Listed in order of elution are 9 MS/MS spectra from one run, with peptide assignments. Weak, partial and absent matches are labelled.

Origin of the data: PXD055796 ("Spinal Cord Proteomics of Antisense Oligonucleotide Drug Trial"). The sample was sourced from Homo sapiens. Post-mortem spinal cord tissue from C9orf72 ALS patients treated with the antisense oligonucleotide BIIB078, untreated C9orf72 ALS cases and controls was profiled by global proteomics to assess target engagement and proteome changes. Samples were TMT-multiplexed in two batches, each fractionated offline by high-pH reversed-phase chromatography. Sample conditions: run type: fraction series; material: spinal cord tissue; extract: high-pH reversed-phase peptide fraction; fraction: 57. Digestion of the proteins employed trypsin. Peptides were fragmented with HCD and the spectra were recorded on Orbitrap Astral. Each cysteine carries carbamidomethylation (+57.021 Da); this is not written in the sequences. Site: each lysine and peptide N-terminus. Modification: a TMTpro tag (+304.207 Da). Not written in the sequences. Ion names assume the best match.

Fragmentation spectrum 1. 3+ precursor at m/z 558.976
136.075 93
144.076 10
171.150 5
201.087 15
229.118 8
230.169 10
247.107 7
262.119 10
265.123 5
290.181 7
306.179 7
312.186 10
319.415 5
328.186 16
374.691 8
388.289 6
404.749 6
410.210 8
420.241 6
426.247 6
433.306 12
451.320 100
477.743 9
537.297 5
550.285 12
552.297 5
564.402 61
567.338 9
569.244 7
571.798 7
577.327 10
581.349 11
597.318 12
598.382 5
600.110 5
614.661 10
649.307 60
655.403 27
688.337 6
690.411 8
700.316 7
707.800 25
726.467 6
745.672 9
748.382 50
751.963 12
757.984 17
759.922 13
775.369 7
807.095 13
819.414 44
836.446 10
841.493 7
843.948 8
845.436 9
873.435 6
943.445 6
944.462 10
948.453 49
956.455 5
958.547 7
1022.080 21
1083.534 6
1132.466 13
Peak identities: 451.320 -> y1, 564.402 -> y2, 420.241 -> b1, 649.307 -> b3, 748.382 -> b4, 819.414 -> b5, 948.453 -> b6, 433.306 -> y1-H2O, 201.087 -> internal AE, 136.075 -> imm(Y)
Putative IDs:
#1 DDNVAEYLK (prob. 0.99)

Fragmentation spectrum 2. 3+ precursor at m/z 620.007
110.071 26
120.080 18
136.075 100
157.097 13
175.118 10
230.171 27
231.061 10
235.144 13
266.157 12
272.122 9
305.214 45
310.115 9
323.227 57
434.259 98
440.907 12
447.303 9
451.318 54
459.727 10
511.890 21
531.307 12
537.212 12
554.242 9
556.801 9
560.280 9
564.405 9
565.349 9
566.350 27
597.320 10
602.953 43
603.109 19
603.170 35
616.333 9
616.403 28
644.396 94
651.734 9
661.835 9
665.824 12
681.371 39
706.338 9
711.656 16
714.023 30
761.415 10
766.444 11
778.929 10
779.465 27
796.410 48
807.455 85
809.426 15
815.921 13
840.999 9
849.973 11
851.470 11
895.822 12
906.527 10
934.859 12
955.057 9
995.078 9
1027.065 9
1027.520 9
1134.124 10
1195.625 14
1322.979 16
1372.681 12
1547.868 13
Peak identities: 451.318 -> y1, 566.350 -> y2, 681.371 -> y3, 796.410 -> y4, 434.259 -> b1, 531.307 -> b2, 644.396 -> b3, 807.455 -> b4, 906.527 -> b5, 616.403 -> a3, 779.465 -> a4, 157.097 -> internal VG, 231.061 -> internal DD, 272.122 -> internal GVD, 136.075 -> imm(Y), 305.214 -> whole tag
Putative IDs:
#1 EPLYVGVDDDK (prob. 0.99)

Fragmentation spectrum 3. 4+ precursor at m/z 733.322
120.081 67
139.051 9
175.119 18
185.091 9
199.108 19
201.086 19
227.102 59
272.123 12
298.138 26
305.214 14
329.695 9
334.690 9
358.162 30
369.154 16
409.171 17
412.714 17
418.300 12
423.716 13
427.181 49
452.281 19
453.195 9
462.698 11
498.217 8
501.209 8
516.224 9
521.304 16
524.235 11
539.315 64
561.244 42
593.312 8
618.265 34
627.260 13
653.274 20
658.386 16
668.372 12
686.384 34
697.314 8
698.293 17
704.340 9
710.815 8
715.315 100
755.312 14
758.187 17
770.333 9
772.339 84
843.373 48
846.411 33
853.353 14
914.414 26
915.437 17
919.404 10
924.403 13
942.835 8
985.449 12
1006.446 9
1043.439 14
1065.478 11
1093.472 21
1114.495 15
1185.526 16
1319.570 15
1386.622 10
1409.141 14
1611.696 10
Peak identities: 175.119 -> y1, 561.244 -> y4, 618.265 -> y5, 715.315 -> y6, 358.162 -> y6++, 772.339 -> y7, 843.373 -> y8, 914.414 -> y9, 985.449 -> y10, 1114.495 -> y11, 1185.526 -> y12, 1611.696 -> y16, 919.404 -> y18++, 452.281 -> b1, 539.315 -> b2, 686.384 -> b3, 846.411 -> b4, 1006.446 -> b5, 1093.472 -> b6, 1319.570 -> b8, 272.123 -> y4-H2O++, 697.314 -> y6-H2O, 698.293 -> y6-NH3, 755.312 -> y7-NH3, 521.304 -> b2-H2O, 668.372 -> b3-H2O, 658.386 -> a3, 1065.478 -> a6, 185.091 -> internal SP, 199.108 -> internal PE-CO, 201.086 -> internal EA, 227.102 -> internal PE, 298.138 -> internal PEA, 427.181 -> internal EPEA, 453.195 -> internal PEPE, 498.217 -> internal PEAEA, 524.235 -> internal PEPEA, 627.260 -> internal PEAEAE, 653.274 -> internal PEPEAE, 120.081 -> imm(F), 305.214 -> whole tag
Putative IDs:
#1 FSFCCSPEPEAEAEAAAGPGPCER (prob. 0.99)

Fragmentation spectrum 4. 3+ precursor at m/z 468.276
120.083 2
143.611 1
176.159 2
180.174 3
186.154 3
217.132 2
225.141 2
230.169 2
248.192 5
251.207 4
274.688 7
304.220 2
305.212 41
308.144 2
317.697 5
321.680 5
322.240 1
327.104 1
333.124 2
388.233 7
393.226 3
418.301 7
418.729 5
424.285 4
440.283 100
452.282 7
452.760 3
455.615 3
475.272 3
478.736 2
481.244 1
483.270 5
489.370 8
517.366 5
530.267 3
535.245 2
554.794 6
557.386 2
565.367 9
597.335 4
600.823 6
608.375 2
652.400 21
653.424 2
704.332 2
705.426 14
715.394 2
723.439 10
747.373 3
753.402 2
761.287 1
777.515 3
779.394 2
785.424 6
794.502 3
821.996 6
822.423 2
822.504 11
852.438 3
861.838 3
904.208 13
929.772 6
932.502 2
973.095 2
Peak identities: 652.400 -> y3, 723.439 -> y4, 452.282 -> b1, 565.367 -> b2, 317.697 -> y3-H2O++, 705.426 -> y4-H2O, 424.285 -> a1, 120.083 -> imm(F), 305.212 -> whole tag
Putative IDs:
#1 FIDASNK (prob. 0.90)

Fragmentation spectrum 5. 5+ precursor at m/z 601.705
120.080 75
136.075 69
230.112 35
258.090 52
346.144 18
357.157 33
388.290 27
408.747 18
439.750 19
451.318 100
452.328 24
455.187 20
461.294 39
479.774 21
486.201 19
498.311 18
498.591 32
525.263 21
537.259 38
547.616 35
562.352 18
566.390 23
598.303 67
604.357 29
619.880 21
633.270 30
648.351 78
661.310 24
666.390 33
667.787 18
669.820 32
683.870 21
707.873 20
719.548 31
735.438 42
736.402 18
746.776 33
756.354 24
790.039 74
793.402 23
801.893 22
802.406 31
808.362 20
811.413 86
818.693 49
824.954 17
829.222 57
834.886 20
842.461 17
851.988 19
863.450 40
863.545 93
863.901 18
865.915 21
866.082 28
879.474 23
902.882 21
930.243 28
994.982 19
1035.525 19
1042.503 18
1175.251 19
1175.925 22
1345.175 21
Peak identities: 451.318 -> y1, 842.461 -> y4, 648.351 -> b3, 811.413 -> b4, 562.352 -> y2-H2O, 793.402 -> b4-H2O, 1035.525 -> b6-H2O, 598.303 -> p-NH3^5, 357.157 -> internal PCV, 486.201 -> internal PCVE, 633.270 -> internal PCVEF, 120.080 -> imm(F), 136.075 -> imm(Y)
Putative IDs:
#1 EVDYLETQNPALPCVEFDEK (prob. 0.60)

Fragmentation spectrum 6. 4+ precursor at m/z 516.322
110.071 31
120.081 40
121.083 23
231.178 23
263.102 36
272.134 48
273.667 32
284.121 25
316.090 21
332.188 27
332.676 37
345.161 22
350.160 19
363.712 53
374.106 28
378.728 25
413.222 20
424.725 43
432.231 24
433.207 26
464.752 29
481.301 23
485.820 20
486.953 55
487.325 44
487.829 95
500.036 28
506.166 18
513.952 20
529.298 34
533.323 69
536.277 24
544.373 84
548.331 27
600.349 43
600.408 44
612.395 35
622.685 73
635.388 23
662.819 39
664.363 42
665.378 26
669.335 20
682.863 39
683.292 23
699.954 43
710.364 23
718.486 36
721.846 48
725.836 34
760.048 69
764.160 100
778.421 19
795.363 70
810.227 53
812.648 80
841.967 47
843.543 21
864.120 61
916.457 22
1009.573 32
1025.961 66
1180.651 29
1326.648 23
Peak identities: 487.325 -> y6++, 600.408 -> y8++, 699.954 -> y10++, 533.323 -> b2, 664.363 -> b3
Putative IDs:
#1 DIMQALLVRPLGK (prob. 0.90)

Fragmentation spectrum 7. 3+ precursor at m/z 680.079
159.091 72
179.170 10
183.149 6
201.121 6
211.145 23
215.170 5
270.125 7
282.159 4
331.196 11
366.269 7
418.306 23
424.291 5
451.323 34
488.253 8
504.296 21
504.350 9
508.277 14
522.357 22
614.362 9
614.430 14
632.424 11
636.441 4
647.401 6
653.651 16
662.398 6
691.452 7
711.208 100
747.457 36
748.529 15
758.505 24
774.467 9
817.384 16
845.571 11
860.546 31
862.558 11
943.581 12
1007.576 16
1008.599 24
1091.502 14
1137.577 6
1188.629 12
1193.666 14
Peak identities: 451.323 -> y1, 522.357 -> y2, 748.529 -> y4, 845.571 -> y5, 418.306 -> b1, 632.424 -> b3, 747.457 -> b4, 860.546 -> b5, 1007.576 -> b6, 1193.666 -> b7, 504.350 -> y2-H2O, 614.430 -> b3-H2O, 943.581 -> b6-CH4SO, 183.149 -> internal PI-CO, 211.145 -> internal PI, 159.091 -> imm(W)
Putative IDs:
#1 ILTDIM[+15.9949]WPIIAK (prob. 0.99)

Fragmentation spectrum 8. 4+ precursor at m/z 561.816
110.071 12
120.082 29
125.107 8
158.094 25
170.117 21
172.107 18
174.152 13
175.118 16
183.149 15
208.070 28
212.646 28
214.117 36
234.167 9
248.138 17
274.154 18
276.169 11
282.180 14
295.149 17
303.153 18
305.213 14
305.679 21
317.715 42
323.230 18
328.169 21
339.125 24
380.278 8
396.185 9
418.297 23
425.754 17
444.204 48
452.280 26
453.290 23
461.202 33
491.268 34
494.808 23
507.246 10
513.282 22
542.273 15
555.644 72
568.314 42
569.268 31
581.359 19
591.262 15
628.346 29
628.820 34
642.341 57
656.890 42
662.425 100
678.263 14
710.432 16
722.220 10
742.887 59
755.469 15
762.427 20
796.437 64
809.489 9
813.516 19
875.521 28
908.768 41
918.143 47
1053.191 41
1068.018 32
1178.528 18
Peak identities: 175.118 -> y1, 796.437 -> y7, 628.820 -> y11++, 452.280 -> b1, 875.521 -> b5, 158.094 -> y1-NH3, 295.149 -> y2-NH3, 444.204 -> internal NLTD, 461.202 -> internal LTDM, 110.071 -> imm(H), 120.082 -> imm(F), 305.213 -> whole tag
Putative IDs:
#1 FPLVNLTDMLSVAVQHR (prob. 0.90)

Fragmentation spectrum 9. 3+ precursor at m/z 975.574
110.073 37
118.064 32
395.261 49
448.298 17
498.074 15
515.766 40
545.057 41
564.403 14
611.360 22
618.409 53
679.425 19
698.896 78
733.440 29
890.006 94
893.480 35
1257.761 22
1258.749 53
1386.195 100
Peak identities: 564.403 -> y2, 679.425 -> y3, 618.409 -> b3, 733.440 -> b4, 893.480 -> b5, 515.766 -> b6++, 890.006 -> b13++, 395.261 -> internal IIPA, 110.073 -> imm(H)
Putative IDs:
#1 SLLDCHIIPALLQGLLSPDLK (prob. 0.90)